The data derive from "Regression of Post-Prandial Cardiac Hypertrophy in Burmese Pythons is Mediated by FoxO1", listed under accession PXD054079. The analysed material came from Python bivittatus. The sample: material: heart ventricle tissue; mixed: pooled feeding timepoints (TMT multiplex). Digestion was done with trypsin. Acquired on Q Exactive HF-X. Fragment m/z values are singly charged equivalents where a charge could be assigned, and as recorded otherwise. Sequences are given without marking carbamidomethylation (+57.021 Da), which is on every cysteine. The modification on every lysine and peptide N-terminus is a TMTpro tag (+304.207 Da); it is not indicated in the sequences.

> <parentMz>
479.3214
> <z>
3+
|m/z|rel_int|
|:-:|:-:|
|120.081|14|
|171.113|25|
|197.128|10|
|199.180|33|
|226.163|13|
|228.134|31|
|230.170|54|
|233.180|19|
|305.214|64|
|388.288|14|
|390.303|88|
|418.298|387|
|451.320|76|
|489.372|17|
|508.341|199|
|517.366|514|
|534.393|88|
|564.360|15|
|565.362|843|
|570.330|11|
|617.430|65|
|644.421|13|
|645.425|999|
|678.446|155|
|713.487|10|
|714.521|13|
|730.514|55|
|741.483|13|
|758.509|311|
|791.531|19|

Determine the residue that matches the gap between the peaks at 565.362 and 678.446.
They sit 113.084 apart, and that matches leucine or isoleucine (L/I) (residue mass 113.084).

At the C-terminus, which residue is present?
Lysine, i.e. K.

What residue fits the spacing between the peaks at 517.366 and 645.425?
A difference of 128.059 is observed; it matches glutamine (Q), residue mass 128.059.

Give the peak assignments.
  451.320 y(1) +K
  226.163 y(1)²⁺
  508.341 y(2) +G
  565.362 y(3) +G
  678.446 y(4) +I
  791.531 y(5) +I
  418.298 b(1) +I
  517.366 b(2) +V
  645.425 b(3) +Q
  758.509 b(4) +I
  741.483 b(4)-NH3
  390.303 a(1)
  489.372 a(2)
  617.430 a(3)
  730.514 a(4)
  171.113 int. IG
  228.134 int. VQ
  305.214 tag ion

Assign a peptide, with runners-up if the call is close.
IVQIIGGK - 99%

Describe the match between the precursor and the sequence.
Error in ppm: +0.3 (calculated m/z 479.3213).

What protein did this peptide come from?
Synaptopodin-2 (SYNPO2, A0A9F2R280), residues 248 to 255.

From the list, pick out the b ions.
b1, b2, b3 and b4.

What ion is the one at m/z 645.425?
Assignment for m/z 645.425: b(3), i.e. the first 3 residues (IVQ), charge 1+.